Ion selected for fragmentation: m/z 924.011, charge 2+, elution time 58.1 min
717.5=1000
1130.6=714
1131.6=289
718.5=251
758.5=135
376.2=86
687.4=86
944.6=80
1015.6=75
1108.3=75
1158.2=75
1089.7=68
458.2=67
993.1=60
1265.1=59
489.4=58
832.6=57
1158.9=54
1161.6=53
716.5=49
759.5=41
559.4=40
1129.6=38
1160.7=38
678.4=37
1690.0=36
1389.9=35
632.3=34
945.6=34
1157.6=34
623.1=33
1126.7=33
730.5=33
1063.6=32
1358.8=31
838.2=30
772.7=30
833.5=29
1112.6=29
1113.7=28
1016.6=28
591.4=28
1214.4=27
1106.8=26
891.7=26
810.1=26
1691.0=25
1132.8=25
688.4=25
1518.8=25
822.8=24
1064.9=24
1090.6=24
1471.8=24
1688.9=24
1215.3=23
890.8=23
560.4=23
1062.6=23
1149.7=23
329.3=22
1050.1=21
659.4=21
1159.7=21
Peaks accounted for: y1 at 376.2 | y2 at 489.4 | y4 at 717.5 | y5 at 832.6 | y7 at 1089.7 | y8 at 1160.7 | y10 at 1389.9 | y11 at 1518.8 | b1 at 329.3 | b2 at 458.2 | b3 at 559.4 | b4 at 687.4 | b5 at 758.5 | b6 at 944.6 | b7 at 1015.6 | b8 at 1130.6 | b10 at 1358.8 | b11 at 1471.8 | b8-18 at 1112.6 | a4 at 659.4 | a5 at 730.5 | b4+i at 688.4 | y4+i at 718.5 | b5+i at 759.5 | y5+i at 833.5 | b6+i at 945.6 | b7+i at 1016.6 | y7+i at 1090.6 | b8+i at 1131.6
Proposed peptides: {"(tmt)-VETQAWADPMLK(tmt)": "99%"}
Chemical formula: C78[13C]8H137N17[15N]2O23S
Intensity explained: 74%
Cleavages seen: 10 of 11
Neutral mass: 1846.007 Da

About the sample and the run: Source organism: Pelagomonas calceolata. The protein sample was treated with trypsin for digestion. Spectra were recorded on LTQ Orbitrap Velos using CID fragmentation. Fragments were measured at unit resolution, so match them within 0.5 m/z.